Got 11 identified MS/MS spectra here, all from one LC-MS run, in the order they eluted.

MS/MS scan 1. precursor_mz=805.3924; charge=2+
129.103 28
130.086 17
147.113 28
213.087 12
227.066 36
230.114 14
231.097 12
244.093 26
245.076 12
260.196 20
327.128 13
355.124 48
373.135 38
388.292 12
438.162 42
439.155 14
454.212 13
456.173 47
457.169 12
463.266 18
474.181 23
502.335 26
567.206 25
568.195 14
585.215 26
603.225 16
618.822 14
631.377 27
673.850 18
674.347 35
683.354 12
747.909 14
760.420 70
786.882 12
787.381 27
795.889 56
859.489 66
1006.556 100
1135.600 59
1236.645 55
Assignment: EDQTEFVEENKIK selected as M+1 (prob. 0.99)
Modified residues: none; Bond coverage: 11 of 12; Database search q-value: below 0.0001; From protein: Heat shock protein 83 (PSYICH_LOCUS6108, A0A9P0GD21); Measured neutral mass: 1608.770 Da (M+1 peak); Order not fixed by the main ion series: E1-D2
Ion assignments: 129.103 = y_1-H2O, 130.086 = y_1-NH3, 147.113 = y_1, 213.087 = internal TE-H2O, 227.066 = b_2-H2O, 230.114 = internal QT, 231.097 = internal TE, 244.093 = internal DQ, 245.076 = b_2, 260.196 = y_2, 355.124 = b_3-H2O, 373.135 = b_3, 388.292 = y_3, 456.173 = b_4-H2O, 474.181 = b_4, 502.335 = y_4, 585.215 = b_5-H2O, 603.225 = b_5, 618.822 = y_10(2+), 631.377 = y_5, 673.850 = y_11-H2O(2+), 674.347 = y_11-NH3(2+), 760.420 = y_6, 795.889 = precursor-H2O(2+), 859.489 = y_7, 1006.556 = y_8, 1135.600 = y_9, 1236.645 = y_10

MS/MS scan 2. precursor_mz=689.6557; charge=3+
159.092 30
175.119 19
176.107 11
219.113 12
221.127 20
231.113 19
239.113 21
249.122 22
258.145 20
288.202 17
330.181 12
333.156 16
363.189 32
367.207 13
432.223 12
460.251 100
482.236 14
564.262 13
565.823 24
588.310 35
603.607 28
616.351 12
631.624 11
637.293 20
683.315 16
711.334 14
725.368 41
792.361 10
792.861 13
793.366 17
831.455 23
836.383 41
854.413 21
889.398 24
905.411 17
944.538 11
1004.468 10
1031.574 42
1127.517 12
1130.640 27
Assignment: GVTHSYFFSWEHQPTSR selected as M+1 (prob. 0.99)
Modified residues: none; Bond coverage: 12 of 16; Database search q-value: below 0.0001; From protein: C-type lectin domain-containing protein (PSYICH_LOCUS5794, A0A9P0G7C8); Measured neutral mass: 2065.945 Da (M+1 peak); Order not fixed by the main ion series: G1-V2, S9-W10, P14-S16
Ion assignments: 159.092 = imm W, 175.119 = y_1, 239.113 = internal TH, 258.145 = b_3, 363.189 = y_6(2+), 460.251 = y_4, 482.236 = b_5, 564.262 = y_9(2+), 588.310 = y_5, 603.607 = y_14(3+), 637.293 = y_15(3+), 683.315 = precursor-H2O(3+), 711.334 = y_11(2+), 725.368 = y_6, 792.361 = b_7, 792.861 = y_12(2+), 793.366 = y_12(2+) isotope, 836.383 = y_13(2+), 854.413 = y_7, 1127.517 = y_9

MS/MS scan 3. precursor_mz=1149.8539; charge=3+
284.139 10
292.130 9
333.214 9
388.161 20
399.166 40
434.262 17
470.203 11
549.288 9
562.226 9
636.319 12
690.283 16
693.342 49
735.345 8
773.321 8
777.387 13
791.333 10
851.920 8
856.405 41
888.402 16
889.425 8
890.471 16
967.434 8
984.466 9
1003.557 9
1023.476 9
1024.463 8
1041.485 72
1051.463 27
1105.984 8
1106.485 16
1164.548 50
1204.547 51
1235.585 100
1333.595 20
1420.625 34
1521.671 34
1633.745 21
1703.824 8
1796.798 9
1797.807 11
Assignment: SNWLSYHYIAPWDYQTSEYGQYGSDTVSK selected as M+2 (prob. 0.98)
Modified residues: none; Bond coverage: 19 of 28; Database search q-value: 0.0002; From protein: Uncharacterized protein (PSYICH_LOCUS1639, A0A9P0CLT3); Measured neutral mass: 3446.540 Da (M+2 peak); Order not fixed by the main ion series: S1-W3, L4-H7, P11-D13, V27-K29
Ion assignments: 284.139 = internal PW, 292.130 = internal YQ, 333.214 = y_3, 388.161 = b_3, 399.166 = internal PWD, 434.262 = y_4, 470.203 = internal APWD, 549.288 = y_5, 562.226 = internal PWDY, 636.319 = y_6, 693.342 = y_7, 791.333 = internal PWDYQT, 856.405 = y_8, 888.402 = b_7, 967.434 = y_9-NH3, 984.466 = y_9, 1023.476 = y_10-H2O, 1024.463 = y_10-NH3, 1041.485 = y_10, 1051.463 = b_8, 1105.984 = y_19(2+), 1106.485 = y_19(2+) isotope, 1164.548 = b_9, 1204.547 = y_11, 1235.585 = b_10, 1333.595 = y_12, 1420.625 = y_13, 1521.671 = y_14, 1633.745 = b_13, 1796.798 = b_14, 1797.807 = b_14 isotope

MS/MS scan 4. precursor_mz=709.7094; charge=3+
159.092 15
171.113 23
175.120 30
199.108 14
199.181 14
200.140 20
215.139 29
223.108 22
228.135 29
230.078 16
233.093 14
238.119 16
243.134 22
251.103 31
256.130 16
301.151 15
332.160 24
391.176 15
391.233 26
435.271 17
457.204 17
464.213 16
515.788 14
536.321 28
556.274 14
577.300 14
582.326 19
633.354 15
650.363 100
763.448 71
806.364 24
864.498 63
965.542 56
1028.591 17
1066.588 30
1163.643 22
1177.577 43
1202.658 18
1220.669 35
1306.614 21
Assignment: YSVNLNDVGPTTTLNTFLR selected as M+2 (prob. 0.90)
Modified residues: none; Bond coverage: 14 of 18; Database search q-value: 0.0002; From protein: Indole-3-acetaldehyde oxidase (PSYICH_LOCUS2280, A0A9P0CKE7); Measured neutral mass: 2126.106 Da (M+2 peak); Order not fixed by the main ion series: Y1-S2, V3-N4, N6-D7, F17-L18
Ion assignments: 171.113 = internal PT-CO, 175.120 = y_1, 199.108 = internal PT, 200.140 = internal NL-CO, 215.139 = internal TL, 223.108 = a_2, 228.135 = internal NL, 230.078 = internal ND, 233.093 = b_2-H2O, 238.119 = internal GPT-H2O, 251.103 = b_2, 256.130 = internal GPT, 301.151 = internal SVN, 332.160 = b_3-H2O, 435.271 = y_3, 457.204 = internal NLND, 464.213 = b_4, 536.321 = y_4, 577.300 = b_5, 582.326 = y_10(2+), 650.363 = y_5, 763.448 = y_6, 806.364 = b_7, 864.498 = y_7, 965.542 = y_8, 1066.588 = y_9, 1163.643 = y_10, 1202.658 = y_11-H2O, 1220.669 = y_11

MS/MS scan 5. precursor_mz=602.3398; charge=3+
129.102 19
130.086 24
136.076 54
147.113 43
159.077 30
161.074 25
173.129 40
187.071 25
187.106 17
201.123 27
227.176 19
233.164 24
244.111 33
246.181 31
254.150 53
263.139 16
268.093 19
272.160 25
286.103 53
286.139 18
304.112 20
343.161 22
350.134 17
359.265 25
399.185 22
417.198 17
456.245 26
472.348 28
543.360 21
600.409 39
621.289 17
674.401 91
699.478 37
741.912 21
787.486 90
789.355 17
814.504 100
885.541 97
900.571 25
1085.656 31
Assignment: ASLYN[Deamidated]AVSLADVQLLVK (prob. 0.95)
Modified residues: deamidation on N5; Error: -0.4 ppm; Bond coverage: 12 of 16; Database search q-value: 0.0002; From protein: phosphoserine transaminase (PSYICH_LOCUS8318, A0A9P0G9T0); Measured neutral mass: 1803.998 Da; Order not fixed by the main ion series: A1-S2, Y4-A6, S8-L9
Ion assignments: 129.102 = y_1-H2O, 130.086 = y_1-NH3, 136.076 = imm Y, 147.113 = y_1, 159.077 = b_2, 173.129 = internal SL-CO, 187.071 = internal N[Deamidated]A, 187.106 = internal VS, 201.123 = internal SL, 227.176 = internal LL, 246.181 = y_2, 254.150 = b_3-H2O, 272.160 = b_3, 286.139 = internal N[Deamidated]AV, 343.161 = internal DVQ, 350.134 = internal YN[Deamidated]A, 359.265 = y_3, 456.245 = internal DVQL, 472.348 = y_4, 600.409 = y_5, 621.289 = b_6, 699.478 = y_6, 814.504 = y_7, 885.541 = y_8, 1085.656 = y_10

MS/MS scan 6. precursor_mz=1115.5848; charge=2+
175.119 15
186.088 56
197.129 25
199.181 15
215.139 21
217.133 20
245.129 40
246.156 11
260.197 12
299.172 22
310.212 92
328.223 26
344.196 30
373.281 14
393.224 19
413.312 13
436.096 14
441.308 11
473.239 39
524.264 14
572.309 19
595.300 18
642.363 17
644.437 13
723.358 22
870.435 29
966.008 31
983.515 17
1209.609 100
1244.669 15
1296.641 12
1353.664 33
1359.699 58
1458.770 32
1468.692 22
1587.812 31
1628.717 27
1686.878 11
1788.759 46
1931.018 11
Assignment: GQLPFVEVN[Deamidated]GDEIADSAIIIK selected as M+1 (prob. 0.85)
Modified residues: deamidation on N9; Bond coverage: 10 of 20; From protein: Failed axon connections (PSYICH_LOCUS10171, A0A9P0D4A9); Measured neutral mass: 2229.155 Da (M+1 peak); Order not fixed by the main ion series: G1-Q2, P4-F5, G10-D15, S16-I18, I20-K21
Ion assignments: 186.088 = b_2, 260.197 = y_2, 299.172 = b_3, 344.196 = internal PFV, 373.281 = y_3, 473.239 = internal PFVE, 572.309 = internal PFVEV, 642.363 = b_6, 644.437 = y_6, 966.008 = y_18(2+), 1244.669 = y_12, 1359.699 = y_13, 1458.770 = y_14, 1587.812 = y_15, 1686.878 = y_16, 1931.018 = y_18

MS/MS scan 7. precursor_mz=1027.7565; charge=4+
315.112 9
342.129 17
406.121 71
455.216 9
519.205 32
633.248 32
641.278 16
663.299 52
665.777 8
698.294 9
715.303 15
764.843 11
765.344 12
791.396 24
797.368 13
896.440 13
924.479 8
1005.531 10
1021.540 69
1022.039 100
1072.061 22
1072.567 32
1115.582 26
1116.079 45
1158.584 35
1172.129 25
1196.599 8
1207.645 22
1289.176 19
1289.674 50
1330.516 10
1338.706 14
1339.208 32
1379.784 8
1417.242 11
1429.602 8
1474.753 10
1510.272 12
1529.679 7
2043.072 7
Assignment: NC[Carbamidomethyl]MLNPEDIADGVVYALSTPPHVQVHEITIKPVGEDF selected as M+3 (prob. 0.90)
Modified residues: carbamidomethylation on C2; Bond coverage: 14 of 36; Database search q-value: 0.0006; From protein: Farnesol dehydrogenase-like (PSYICH_LOCUS7522, A0A9P0CMN1); Measured neutral mass: 4106.997 Da (M+3 peak); Order not fixed by the main ion series: N1-M3, P6-V13, H22-I28, T29-I30, P32-F37
Ion assignments: 342.129 = internal PED, 406.121 = b_3, 455.216 = internal PEDI, 519.205 = b_4, 633.248 = b_5, 641.278 = internal PEDIAD, 663.299 = y_6, 791.396 = y_7, 924.479 = y_16(2+), 1005.531 = y_9, 1021.540 = y_18(2+), 1022.039 = y_18(2+) isotope, 1072.061 = y_19(2+), 1072.567 = y_19(2+) isotope, 1115.582 = y_20(2+), 1116.079 = y_20(2+) isotope, 1172.129 = y_21(2+), 1207.645 = y_22(2+), 1289.176 = y_23(2+), 1289.674 = y_23(2+) isotope, 1338.706 = y_24(2+), 1339.208 = y_24(2+) isotope, 1429.602 = b_13

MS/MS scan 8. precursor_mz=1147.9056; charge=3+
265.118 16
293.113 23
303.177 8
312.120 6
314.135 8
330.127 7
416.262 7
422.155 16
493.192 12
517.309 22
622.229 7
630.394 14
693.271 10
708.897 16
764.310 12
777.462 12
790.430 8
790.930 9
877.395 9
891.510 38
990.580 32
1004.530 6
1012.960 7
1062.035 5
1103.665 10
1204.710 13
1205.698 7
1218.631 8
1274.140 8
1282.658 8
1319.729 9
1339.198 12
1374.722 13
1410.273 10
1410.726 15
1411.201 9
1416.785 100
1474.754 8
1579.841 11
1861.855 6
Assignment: YEEAEAALQEAIDKDANYPDTLVNFITLQR selected as M+1 (prob. 0.99)
Modified residues: none; Bond coverage: 22 of 29; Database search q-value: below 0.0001; From protein: Coatomer subunit epsilon (PSYICH_LOCUS1459, A0A9P0G326); Measured neutral mass: 3440.695 Da (M+1 peak); Order not fixed by the main ion series: Y1-E2, E10-I12, K14-N17, Q29-R30
Ion assignments: 265.118 = a_2, 293.113 = b_2, 303.177 = y_2, 312.120 = internal EEA-H2O, 314.135 = internal PDT, 330.127 = internal EEA, 416.262 = y_3, 422.155 = b_3, 493.192 = b_4, 517.309 = y_4, 622.229 = b_5, 630.394 = y_5, 693.271 = b_6, 708.897 = y_12(2+), 764.310 = b_7, 777.462 = y_6, 790.430 = y_13(2+), 790.930 = y_13(2+) isotope, 877.395 = b_8, 891.510 = y_7, 990.580 = y_8, 1004.530 = y_17(2+), 1012.960 = b_18(2+), 1062.035 = y_18(2+), 1103.665 = y_9, 1204.710 = y_10, 1218.631 = y_21(2+), 1274.140 = y_22-NH3(2+), 1282.658 = y_22(2+), 1319.729 = y_11, 1339.198 = y_23(2+), 1374.722 = y_24(2+), 1416.785 = y_12, 1474.754 = y_26(2+), 1579.841 = y_13, 1861.855 = b_17

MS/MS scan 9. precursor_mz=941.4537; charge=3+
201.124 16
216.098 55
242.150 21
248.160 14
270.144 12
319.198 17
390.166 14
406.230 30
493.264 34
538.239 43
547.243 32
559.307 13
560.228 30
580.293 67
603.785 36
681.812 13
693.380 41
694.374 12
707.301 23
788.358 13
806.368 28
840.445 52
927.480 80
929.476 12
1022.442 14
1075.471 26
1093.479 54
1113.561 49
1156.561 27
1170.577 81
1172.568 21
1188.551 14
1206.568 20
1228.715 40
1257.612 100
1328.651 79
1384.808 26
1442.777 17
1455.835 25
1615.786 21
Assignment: SQSQEFVDTAISSLASGWSFLSSSATK selected as M+1 (prob. 0.99)
Modified residues: none; Bond coverage: 19 of 26; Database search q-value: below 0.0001; From protein: ADP-ribosylation factor GTPase-activating protein 1 (PSYICH_LOCUS3448, A0A9P0CJV9); Measured neutral mass: 2821.339 Da (M+1 peak); Order not fixed by the main ion series: S1-Q2, S3-E5, D8-T9, S12-L14, T26-K27
Ion assignments: 201.124 = internal IS, 216.098 = b_2, 248.160 = y_2, 319.198 = y_3, 406.230 = y_4, 493.264 = y_5, 560.228 = b_5, 580.293 = y_6, 693.380 = y_7, 707.301 = b_6, 788.358 = b_7-H2O, 806.368 = b_7, 840.445 = y_8, 927.480 = y_9, 1022.442 = b_9, 1075.471 = b_10-H2O, 1093.479 = b_10, 1113.561 = y_10, 1170.577 = y_11, 1188.551 = b_11-H2O, 1206.568 = b_11, 1257.612 = y_12, 1328.651 = y_13, 1615.786 = y_16

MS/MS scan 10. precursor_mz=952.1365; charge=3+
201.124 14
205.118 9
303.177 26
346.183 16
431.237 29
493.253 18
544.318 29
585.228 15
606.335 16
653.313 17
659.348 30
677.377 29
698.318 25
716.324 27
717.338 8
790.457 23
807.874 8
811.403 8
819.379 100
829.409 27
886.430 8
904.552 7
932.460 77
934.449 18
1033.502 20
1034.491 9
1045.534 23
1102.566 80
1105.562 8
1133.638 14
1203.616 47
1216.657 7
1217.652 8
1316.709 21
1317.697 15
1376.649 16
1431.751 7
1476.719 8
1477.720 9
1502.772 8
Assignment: EGPFDGILGFSQGAC[Carbamidomethyl]LTGLLC[Carbamidomethyl]DLQQR selected as M+2 (prob. 0.90)
Modified residues: carbamidomethylation on C15 and carbamidomethylation on C21; Bond coverage: 15 of 25; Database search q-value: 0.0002; From protein: Serine hydrolase domain-containing protein (PSYICH_LOCUS11955, A0A9P0D576); Measured neutral mass: 2853.388 Da (M+2 peak); Order not fixed by the main ion series: E1-I7, S11-A14, Q25-R26
Ion assignments: 303.177 = y_2, 431.237 = y_3, 544.318 = y_4, 585.228 = b_6-H2O, 659.348 = y_5, 698.318 = b_7-H2O, 716.324 = b_7, 811.403 = b_8-H2O, 819.379 = y_6, 829.409 = b_8, 886.430 = b_9, 932.460 = y_7, 1033.502 = b_10, 1045.534 = y_8, 1102.566 = y_9, 1203.616 = y_10, 1316.709 = y_11, 1376.649 = b_14, 1476.719 = y_12, 1477.720 = y_12 isotope

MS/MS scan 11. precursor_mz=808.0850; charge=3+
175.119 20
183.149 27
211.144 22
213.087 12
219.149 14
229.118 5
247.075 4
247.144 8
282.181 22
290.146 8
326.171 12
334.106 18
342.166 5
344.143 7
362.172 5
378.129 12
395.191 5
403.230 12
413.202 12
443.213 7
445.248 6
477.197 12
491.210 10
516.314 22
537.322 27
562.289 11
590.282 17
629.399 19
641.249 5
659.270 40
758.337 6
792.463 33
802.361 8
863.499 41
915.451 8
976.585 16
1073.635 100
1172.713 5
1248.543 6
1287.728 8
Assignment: VFDDLPDISMDVPLAYIILDR selected as M+2 (prob. 0.99)
Modified residues: none; Bond coverage: 17 of 20; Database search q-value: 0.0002; From protein: Programmed cell death protein 4 (PSYICH_LOCUS12890, A0A9P0D8A5); Measured neutral mass: 2421.233 Da (M+2 peak); Order not fixed by the main ion series: V1-F2, P6-D7, S9-M10
Ion assignments: 175.119 = y_1, 183.149 = internal LP-CO, 211.144 = internal LP, 213.087 = internal PD, 219.149 = a_2, 229.118 = internal DL, 247.075 = internal MD, 247.144 = b_2, 282.181 = internal PLA, 290.146 = y_2, 326.171 = internal DLP, 334.106 = internal SMD, 344.143 = internal DDL, 362.172 = b_3, 378.129 = internal FDD, 403.230 = y_3, 413.202 = internal PDIS, 445.248 = internal PLAY, 477.197 = b_4, 516.314 = y_4, 537.322 = y_9(2+), 562.289 = a_5, 590.282 = b_5, 629.399 = y_5, 659.270 = internal PDISMD, 792.463 = y_6, 802.361 = b_7, 863.499 = y_7, 915.451 = b_8, 976.585 = y_8, 1073.635 = y_9, 1172.713 = y_10, 1248.543 = b_11, 1287.728 = y_11

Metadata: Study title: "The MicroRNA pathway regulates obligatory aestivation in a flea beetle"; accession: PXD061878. The specimen is from Psylliodes chrysocephalus. Sample details: material: whole body, adult females (pool of 4). The digestion used trypsin. MS/MS on Q Exactive, fragmentation by HCD.